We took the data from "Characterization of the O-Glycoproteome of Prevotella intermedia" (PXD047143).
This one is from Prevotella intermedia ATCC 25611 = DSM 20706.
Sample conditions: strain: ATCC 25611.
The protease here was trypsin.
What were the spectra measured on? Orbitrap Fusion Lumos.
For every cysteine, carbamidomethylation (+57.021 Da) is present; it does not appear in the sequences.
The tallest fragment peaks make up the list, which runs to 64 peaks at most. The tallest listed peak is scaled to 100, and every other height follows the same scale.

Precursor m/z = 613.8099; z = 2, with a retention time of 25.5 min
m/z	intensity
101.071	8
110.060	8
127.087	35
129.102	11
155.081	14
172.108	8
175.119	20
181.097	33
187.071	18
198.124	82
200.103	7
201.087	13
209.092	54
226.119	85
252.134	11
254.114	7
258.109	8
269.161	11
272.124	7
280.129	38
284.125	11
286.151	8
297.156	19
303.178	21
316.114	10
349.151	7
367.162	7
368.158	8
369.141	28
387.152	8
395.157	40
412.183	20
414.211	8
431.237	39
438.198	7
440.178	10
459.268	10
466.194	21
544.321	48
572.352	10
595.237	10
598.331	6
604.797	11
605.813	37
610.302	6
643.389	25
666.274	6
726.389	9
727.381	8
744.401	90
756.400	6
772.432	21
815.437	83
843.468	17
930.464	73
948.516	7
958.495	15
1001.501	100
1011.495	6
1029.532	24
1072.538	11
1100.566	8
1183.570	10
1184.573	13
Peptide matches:
#1 (+26)-QAADAEALQQR, 85%
#2 none of these, 15%
Calculated mass: 1225.6051 Da
Precursor mass error: +0.1 ppm
Share of listed intensity explained: 73%
Backbone bonds with an ion: 9 of 10
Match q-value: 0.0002
Order taken from the database: E6-A7
Labelled peaks: 101.071 imm. Q | 127.087 a1 | 155.081 b1 | 175.119 y1 | 187.071 AD internal | 198.124 a2 | 201.087 AE internal | 209.092 b2-NH3 | 226.119 b2 | 254.114 AEA-H2O internal | 258.109 AAD internal | 269.161 a3 | 272.124 AEA internal | 280.129 b3-NH3 | 286.151 y2-NH3 | 297.156 b3 | 303.178 y2 | 316.114 DAE internal | 387.152 ADAE internal | 395.157 b4-NH3 | 412.183 b4 | 414.211 y3-NH3 | 431.237 y3 | 466.194 b5-NH3 | 544.321 y4 | 595.237 b6-NH3 | 598.331 y5-NH3 | 666.274 b7-NH3 | 726.389 y6-H2O | 744.401 y6 | 815.437 y7 | 930.464 y8 | 1001.501 y9 | 1072.538 y10